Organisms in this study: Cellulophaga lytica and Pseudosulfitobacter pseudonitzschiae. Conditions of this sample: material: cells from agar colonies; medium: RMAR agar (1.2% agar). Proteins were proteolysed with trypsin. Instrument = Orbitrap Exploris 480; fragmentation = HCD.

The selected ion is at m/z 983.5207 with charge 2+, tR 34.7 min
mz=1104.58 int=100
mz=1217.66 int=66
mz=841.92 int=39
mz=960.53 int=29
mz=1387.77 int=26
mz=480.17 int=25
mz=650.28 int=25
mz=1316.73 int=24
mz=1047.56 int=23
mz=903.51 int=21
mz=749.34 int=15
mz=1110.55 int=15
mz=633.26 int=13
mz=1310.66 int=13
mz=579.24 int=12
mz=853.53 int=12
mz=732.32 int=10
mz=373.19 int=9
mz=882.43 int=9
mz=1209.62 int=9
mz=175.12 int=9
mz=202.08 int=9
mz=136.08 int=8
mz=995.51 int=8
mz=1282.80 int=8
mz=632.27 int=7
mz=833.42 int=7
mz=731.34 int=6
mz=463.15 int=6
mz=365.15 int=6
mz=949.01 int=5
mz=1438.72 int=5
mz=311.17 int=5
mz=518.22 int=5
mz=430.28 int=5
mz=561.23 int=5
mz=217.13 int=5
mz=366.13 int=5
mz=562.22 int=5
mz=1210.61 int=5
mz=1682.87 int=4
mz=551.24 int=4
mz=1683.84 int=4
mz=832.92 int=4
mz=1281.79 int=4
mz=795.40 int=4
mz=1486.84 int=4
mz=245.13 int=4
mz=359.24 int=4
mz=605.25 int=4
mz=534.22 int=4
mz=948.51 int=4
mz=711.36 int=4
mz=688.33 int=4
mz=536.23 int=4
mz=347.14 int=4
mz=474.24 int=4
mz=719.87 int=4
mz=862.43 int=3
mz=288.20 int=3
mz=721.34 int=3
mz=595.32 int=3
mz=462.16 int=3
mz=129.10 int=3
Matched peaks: 136.08 is Imm-Y, 175.12 is y_1, 373.19 is int. PFQ, 474.24 is int. PFQT, 595.32 is y_4, 688.33 is int. PFQTVD, 711.36 is y_12-NH3++, 719.87 is y_12++, 795.40 is y_6, 832.92 is y_14-H2O++, 833.42 is y_14-NH3++, 841.92 is y_14++, 882.43 is y_7, 995.51 is y_8, 1110.55 is y_9, 1209.62 is y_10, 1310.66 is y_11, 1438.72 is y_12
What it could be: {"LGIPFQTVDLSAEYKER": 0.99}
Modifications: none
Molecular formula: C89H140N22O28
Precursor error: +3.1 ppm
Bonds covered: 10 of 16
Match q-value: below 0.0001
Protein: tRNA-specific 2-thiouridylase MnmA (mnmA, F0RGM8)
Residues: 63-79
Precursor neutral mass: 1965.027 Da
Residues the ladder does not order: L1-I3, P4-F5, A12-E13, Y14-E16